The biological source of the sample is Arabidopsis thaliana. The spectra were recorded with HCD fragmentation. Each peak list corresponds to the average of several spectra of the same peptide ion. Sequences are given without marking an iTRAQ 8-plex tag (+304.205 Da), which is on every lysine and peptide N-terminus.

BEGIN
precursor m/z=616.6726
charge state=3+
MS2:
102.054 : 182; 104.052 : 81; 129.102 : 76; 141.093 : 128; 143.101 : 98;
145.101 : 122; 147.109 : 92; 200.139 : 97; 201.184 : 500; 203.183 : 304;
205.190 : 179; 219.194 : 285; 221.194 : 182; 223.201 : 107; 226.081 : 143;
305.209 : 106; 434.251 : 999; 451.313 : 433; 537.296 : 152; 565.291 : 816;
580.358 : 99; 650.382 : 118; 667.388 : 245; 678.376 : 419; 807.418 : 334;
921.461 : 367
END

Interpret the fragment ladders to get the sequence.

Precursor (3+) at m/z 616.6726: neutral mass 1846.996 Da.

y series, read from the C-terminus, beginning at water plus a proton (19.018):
y1 451.313: +432.295 = K(+304.21)
y2 580.358: +129.045 = E
y3 667.388: +87.030 = S
End of the y ladder to MH+: 1180.62 = an unread stretch

b ions, from the N-terminus, starting at a proton (1.007):
b1 434.251: +433.244 = E with the terminal +304.21
b2 565.291: +131.040 = M
b3 678.376: +113.085 = L/I
b4 807.418: +129.042 = E
b5 921.461: +114.043 = N

The complement of y 667.388 lies 260.16 from b 921.461: a gap that could be F + L/I

Partial sequence: EMLEN(260.16 Da)SEK. L = Leu or Ile.

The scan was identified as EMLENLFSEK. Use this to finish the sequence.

260.16 = LF (calculated 260.152)
Peptide mass: 1846.996 Da (calculated).

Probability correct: 99%
Peaks accounted for:
immonium E	102.054
immonium M	104.052
whole tag	305.209
b1	434.251
y1	451.313
a2	537.296
b2	565.291
y2	580.358
a3	650.382
y3	667.388
b3	678.376
b4	807.418
b5	921.461